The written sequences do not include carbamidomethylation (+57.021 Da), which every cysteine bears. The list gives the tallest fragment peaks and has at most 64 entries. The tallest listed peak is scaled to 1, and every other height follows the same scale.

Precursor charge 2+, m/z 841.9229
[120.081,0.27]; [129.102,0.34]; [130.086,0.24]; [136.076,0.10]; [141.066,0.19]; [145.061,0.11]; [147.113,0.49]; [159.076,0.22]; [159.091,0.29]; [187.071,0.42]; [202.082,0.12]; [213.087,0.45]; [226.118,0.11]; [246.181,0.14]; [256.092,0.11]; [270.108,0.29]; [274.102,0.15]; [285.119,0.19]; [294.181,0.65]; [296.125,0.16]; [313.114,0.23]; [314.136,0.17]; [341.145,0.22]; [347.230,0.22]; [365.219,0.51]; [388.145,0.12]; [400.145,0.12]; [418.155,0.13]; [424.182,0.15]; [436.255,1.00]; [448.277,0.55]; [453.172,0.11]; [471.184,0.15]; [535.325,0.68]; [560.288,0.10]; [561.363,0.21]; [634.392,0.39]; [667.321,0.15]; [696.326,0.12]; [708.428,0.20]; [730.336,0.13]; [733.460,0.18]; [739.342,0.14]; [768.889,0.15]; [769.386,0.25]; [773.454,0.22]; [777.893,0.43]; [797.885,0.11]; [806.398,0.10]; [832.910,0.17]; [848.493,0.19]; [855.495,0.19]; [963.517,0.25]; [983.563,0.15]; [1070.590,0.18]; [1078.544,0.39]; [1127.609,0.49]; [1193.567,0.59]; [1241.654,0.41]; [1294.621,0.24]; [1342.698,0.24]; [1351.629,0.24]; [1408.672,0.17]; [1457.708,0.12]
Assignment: AGPDTNGSQFFITTVK - 99%
Modified residues: none
Chemical formula: C75H115N19O25
Calculated monoisotopic mass: 1681.8312 Da
Precursor mass error: +0.1 ppm
Intensity explained: 42%
Source protein: Peptidyl-prolyl cis-trans isomerase (PSYICH_LOCUS8913, A0A9P0D042)
Position in protein: 144-159
Measured neutral mass: 1681.831 Da
Cleavage: one end was not made by the enzyme
Order not shown by the fragments: none
Peak labels: F immonium (120.081), y1-H2O (129.102), y1-NH3 (130.086), y1 (147.113), b3 (226.118), y2 (246.181), internal-GPD (270.108), internal-PDT-H2O (296.125), internal-PDT (314.136), b4 (341.145), y3 (347.230), internal-DTNG (388.145), b5-H2O (424.182), y4 (448.277), y5 (561.363), y6 (708.428), y14-H2O 2+ (768.889), y14-NH3 2+ (769.386), y14 2+ (777.893), y15-NH3 2+ (797.885), y15 2+ (806.398), precursor-H2O 2+ (832.910), y7 (855.495), y8 (983.563), y9 (1070.590), y10 (1127.609), y11 (1241.654), y12 (1342.698), y13 (1457.708)

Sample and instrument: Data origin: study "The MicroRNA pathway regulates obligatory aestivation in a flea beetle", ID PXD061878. Taxonomy: Psylliodes chrysocephalus. enzyme=trypsin. Acquisition details: instrument Q Exactive, fragmentation HCD.